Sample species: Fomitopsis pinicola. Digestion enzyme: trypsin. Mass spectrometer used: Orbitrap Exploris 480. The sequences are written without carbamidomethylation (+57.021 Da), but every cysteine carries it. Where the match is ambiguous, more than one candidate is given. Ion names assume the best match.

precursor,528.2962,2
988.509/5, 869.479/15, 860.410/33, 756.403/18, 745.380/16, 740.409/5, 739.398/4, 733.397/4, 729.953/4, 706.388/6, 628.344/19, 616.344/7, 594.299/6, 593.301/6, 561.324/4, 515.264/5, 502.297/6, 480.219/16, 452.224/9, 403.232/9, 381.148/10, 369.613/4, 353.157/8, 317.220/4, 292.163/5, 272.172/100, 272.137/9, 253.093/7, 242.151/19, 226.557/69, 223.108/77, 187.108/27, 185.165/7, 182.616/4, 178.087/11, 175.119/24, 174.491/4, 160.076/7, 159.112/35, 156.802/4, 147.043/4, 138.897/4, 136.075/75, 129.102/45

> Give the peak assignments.
159.112 = a2; 175.119 = y1; 187.108 = b2; 272.172 = y2; 515.264 = y4; 628.344 = y5; 756.403 = y6; 869.479 = y7

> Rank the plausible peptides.
SVLQLQDPR
Est. probability: 0.99

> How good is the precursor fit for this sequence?
The error is +0.7 ppm relative to the theoretical m/z of 528.2958.

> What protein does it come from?
Proteasome subunit alpha type (DAEQUDRAFT_301959, A0A165Q5Y3, Daedalea quercina), residues 51 to 59 (other genes whose proteins hold it: 1).

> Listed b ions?
b2.